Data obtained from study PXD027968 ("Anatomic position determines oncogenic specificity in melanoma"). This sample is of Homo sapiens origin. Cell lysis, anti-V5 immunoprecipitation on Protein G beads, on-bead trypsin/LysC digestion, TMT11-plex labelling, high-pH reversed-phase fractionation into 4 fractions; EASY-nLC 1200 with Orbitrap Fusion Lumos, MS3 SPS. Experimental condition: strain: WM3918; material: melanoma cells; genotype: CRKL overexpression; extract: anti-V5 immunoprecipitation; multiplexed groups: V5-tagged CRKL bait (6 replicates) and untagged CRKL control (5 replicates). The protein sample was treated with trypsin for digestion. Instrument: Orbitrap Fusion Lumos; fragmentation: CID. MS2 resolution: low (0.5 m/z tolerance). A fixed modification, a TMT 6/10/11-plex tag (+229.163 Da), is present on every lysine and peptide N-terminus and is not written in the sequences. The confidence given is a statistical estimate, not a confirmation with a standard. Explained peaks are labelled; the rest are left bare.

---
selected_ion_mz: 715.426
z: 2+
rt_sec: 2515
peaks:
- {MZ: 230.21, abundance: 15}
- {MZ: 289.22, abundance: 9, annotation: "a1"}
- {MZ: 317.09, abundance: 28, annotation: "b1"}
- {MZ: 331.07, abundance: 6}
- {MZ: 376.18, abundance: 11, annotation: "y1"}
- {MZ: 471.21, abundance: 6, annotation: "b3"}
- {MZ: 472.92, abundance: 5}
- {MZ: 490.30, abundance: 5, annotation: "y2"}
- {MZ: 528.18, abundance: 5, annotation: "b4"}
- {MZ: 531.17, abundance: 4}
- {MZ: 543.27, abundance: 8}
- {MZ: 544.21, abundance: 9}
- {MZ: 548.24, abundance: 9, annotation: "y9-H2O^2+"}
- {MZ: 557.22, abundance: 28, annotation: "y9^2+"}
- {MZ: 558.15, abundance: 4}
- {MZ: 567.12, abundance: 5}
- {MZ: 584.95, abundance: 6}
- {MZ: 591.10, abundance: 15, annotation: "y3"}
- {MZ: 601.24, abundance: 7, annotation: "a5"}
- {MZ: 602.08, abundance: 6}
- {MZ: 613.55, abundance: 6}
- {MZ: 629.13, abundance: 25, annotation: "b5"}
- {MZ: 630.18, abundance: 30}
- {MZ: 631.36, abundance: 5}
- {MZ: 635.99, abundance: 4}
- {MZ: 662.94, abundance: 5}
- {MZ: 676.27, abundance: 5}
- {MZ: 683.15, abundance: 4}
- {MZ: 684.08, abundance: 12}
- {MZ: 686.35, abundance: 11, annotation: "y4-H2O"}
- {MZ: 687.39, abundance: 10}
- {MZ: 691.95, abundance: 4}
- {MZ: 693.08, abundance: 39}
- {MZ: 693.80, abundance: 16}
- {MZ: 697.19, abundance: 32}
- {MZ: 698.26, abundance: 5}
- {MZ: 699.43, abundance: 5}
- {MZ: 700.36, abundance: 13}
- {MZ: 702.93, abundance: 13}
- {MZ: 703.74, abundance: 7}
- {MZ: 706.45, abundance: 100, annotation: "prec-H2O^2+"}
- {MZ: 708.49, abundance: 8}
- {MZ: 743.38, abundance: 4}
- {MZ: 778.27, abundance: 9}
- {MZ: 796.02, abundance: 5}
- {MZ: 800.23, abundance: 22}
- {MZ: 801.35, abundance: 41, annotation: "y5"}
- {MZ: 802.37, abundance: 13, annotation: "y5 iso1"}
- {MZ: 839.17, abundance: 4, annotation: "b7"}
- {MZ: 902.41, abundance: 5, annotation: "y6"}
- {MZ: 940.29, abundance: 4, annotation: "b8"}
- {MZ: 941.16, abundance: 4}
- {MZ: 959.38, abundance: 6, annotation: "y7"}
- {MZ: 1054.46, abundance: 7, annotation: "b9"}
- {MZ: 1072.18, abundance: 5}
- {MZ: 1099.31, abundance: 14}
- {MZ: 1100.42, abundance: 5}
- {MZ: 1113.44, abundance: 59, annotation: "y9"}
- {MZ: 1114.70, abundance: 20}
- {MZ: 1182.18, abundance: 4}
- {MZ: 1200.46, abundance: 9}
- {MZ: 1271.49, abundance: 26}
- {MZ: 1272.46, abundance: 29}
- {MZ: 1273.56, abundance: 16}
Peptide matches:
  SPGGTPLTNK (very high, 99%)
Intensity explained: 46%; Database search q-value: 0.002; From protein: Proline-rich protein 11 (PRR11, Q96HE9); Residues: 307-316; Precursor neutral mass: 1428.837 Da